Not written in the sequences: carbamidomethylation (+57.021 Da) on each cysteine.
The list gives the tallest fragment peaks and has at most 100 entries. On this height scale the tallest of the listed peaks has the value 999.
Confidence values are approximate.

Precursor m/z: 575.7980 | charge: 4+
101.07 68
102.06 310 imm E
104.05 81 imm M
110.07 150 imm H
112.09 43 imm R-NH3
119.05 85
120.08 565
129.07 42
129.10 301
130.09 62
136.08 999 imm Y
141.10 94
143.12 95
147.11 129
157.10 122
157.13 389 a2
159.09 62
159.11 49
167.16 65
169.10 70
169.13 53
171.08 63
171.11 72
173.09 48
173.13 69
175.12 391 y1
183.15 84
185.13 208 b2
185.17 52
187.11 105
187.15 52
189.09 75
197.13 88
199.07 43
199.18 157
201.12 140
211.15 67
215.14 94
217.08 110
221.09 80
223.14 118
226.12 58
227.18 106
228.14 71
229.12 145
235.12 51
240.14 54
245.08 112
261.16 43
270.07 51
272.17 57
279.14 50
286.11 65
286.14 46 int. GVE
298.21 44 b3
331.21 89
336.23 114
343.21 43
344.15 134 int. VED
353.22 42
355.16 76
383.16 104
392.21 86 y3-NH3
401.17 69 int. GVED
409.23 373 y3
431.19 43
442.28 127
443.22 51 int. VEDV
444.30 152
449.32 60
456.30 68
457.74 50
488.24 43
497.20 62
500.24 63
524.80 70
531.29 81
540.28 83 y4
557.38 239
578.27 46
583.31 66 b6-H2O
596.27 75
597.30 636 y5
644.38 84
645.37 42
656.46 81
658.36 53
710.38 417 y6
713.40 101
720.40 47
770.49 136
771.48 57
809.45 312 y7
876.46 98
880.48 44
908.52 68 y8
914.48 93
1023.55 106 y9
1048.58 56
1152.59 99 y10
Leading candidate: ALIDTSVEYGVEDVVIGMPHR - very high, 99%
Mods: none; Formula: C101H162N26O33S; Theoretical neutral mass: 2299.1518 Da; Precursor error: +4.8 ppm; Intensity explained: 43%; Bonds covered: 11 of 20; Order taken from the database: A1-L2, D4-V11, P19-H20

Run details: Organism of origin: Candida albicans. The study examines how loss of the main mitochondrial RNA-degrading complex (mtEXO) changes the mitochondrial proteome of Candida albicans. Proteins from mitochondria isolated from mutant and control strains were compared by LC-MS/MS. The sample: material: isolated mitochondria; extract: FASP trypsin digest. Proteolytic enzyme: trypsin. Mass spectrometer: LTQ Orbitrap Elite. Fragmentation method: HCD.